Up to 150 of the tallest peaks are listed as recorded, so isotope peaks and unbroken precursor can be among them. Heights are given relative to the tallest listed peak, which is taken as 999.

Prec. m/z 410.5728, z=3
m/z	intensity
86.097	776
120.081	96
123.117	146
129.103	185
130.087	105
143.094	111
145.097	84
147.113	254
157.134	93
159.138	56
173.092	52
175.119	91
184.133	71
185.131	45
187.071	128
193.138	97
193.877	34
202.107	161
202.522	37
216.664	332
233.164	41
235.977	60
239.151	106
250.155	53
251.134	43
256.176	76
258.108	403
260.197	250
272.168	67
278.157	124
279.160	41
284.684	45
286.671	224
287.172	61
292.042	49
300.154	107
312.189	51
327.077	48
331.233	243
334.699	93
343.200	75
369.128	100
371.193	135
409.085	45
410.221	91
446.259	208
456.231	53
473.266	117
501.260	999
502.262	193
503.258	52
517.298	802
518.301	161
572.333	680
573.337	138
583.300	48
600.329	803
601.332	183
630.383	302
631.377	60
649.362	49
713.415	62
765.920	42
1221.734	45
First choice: VRMNVLADALK (prob. 99%)
Modified residues: none
Monoisotopic mass: 1228.6962 Da
Mass error: +0.3 ppm
Bond coverage: 8 of 10
Measured neutral mass: 1228.697 Da
Order not shown by the fragments: V1-R2, M3-N4
Fragment ions:
501.260: b(4)
600.329: b(5)
517.298: y(5)
86.097: imm L/I
572.333: a(5)
258.108: internal ADA
630.383: y(6)
147.113: y(1)
260.197: y(2)
331.233: y(3)
446.259: y(4)
502.262: b(4) 13C
129.103: y(1)-H2O
601.332: b(5) 13C
518.301: y(5) 13C
573.337: a(5) 13C
371.193: internal LADA
187.071: internal AD
473.266: a(4)
300.154: internal LAD
239.151: b(2)-NH3
130.087: y(1)-NH3
256.176: b(2)
713.415: b(6)
583.300: b(5)-NH3
251.134: b(4)++

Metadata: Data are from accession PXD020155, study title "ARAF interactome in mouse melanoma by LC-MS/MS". Origin (species): Mus musculus. The sample: strain: NRAS-mutated mouse melanoma cells; material: cultured melanoma cells; medium: HAM F-12 with 10% fetal bovine serum; extract: anti-ARAF immunoprecipitation, on-bead tryptic digest. enzyme=trypsin. Instrument: Q Exactive HF-X, HCD.